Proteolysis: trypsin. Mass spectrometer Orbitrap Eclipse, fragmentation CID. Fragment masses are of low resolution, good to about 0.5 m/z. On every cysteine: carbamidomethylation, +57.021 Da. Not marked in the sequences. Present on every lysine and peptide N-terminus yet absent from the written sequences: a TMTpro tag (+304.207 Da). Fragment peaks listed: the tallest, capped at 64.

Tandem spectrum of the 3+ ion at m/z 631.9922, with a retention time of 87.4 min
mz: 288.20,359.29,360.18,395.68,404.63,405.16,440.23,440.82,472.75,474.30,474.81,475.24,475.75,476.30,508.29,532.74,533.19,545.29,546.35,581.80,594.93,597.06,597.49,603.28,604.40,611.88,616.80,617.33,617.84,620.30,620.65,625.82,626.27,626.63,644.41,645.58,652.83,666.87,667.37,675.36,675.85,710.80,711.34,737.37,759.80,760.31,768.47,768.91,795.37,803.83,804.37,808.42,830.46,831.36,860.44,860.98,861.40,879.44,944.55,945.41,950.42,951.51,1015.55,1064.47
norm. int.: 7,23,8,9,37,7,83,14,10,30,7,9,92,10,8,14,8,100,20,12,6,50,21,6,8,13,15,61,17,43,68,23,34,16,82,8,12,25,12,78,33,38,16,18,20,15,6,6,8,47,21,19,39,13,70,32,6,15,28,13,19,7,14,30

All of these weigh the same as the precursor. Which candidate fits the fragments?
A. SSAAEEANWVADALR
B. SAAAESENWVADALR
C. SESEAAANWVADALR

The answer is C, SESEAAANWVADALR.

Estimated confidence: very high
Peaks accounted for: 545.29 y5, 475.75 b7++, 644.41 y6, 675.36 b10++, 860.44 b14++, 803.83 b13++, 830.46 y7, 710.80 b11++, 1064.47 b8, 474.30 y4, 944.55 y8, 625.82 b9++, 359.29 y3, 546.35 y5 iso1, 808.42 b5, 950.42 b7, 737.37 b4, 616.80 b9-H2O++, 879.44 b6, 1015.55 y9, 532.74 b8++, 945.41 y8 iso1, 831.36 y7 iso1, 472.75 y8++, 645.58 y6 iso1, 508.29 y9++, 360.18 y3 iso1, 288.20 y2, 951.51 b7 iso1, 768.47 b12++